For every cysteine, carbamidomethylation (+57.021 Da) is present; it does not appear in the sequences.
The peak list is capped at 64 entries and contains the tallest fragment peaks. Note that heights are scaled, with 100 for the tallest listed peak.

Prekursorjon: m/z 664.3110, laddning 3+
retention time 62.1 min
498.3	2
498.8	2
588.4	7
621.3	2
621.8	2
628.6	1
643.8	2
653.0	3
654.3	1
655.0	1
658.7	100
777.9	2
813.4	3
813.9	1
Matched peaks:
m/z 588.4: y16^3
m/z 621.3: y17^3
m/z 653.0: b11^2
m/z 658.7: parent-18^3
m/z 813.4: y15^2
Suggested sequence: EVHACCTHPVLSGPAISR
Chance of being right: 0.60
Precursor neutral mass: 1989.911 Da

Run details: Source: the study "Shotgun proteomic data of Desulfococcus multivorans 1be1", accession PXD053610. Organism(s): Desulfococcus multivorans DSM 2059. Sample conditions: strain: 1be1 (DSM 2059); material: cells; extract: whole-cell lysate, tryptic digest (soluble proteins, shotgun). The proteins had been digested by trypsin. Data were collected on Bruker Daltonics amaZon series. Fragments were measured at unit resolution, so match them within 0.5 m/z.